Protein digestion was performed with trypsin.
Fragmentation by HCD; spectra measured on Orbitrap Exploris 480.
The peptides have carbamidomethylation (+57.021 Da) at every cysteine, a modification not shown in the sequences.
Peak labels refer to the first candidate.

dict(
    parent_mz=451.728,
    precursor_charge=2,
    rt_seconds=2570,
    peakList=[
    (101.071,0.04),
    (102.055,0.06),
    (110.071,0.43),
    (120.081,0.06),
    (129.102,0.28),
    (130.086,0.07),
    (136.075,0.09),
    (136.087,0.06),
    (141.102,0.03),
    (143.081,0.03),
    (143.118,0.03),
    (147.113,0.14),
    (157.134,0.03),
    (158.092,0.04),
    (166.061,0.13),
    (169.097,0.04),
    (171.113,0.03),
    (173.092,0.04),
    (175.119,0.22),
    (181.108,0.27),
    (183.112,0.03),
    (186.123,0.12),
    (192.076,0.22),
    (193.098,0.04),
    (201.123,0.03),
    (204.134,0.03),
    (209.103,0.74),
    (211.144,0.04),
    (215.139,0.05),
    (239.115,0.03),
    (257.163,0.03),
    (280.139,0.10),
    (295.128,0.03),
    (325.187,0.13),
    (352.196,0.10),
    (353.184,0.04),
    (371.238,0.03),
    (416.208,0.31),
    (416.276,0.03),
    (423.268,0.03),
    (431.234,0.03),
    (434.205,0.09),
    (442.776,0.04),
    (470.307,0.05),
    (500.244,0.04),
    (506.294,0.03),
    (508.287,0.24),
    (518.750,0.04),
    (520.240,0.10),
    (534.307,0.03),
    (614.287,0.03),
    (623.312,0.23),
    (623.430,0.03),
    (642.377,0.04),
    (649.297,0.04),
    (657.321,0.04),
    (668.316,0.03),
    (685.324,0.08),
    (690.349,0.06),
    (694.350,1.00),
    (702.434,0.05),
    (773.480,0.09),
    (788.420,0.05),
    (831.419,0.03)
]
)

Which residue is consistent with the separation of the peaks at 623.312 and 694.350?
The spacing comes out at 71.038. That corresponds to alanine (A), residue mass 71.037.

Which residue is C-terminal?
Residue: arginine (R).

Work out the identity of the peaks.
175.119 → y1
508.287 → y4
623.312 → y5
694.350 → y6
416.208 → y7^2
209.103 → b2
280.139 → b3
158.092 → y1-NH3
257.163 → y2-NH3
181.108 → a2
110.071 → imm. H
136.075 → imm. Y

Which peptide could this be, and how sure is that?
AHADAYVR
Estimated confidence: secure

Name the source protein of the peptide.
Methyltransferase type 12 domain-containing protein (RL2758, Q1MFM7, Rhizobium johnstonii), residues 238 to 245; number of other genes with the same peptide: 14.

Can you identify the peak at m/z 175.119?
m/z 175.119 is y1: the last residue (R), charge 1+.

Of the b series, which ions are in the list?
b2 and b3.

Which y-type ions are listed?
y1, y4, y5, y6 and y7.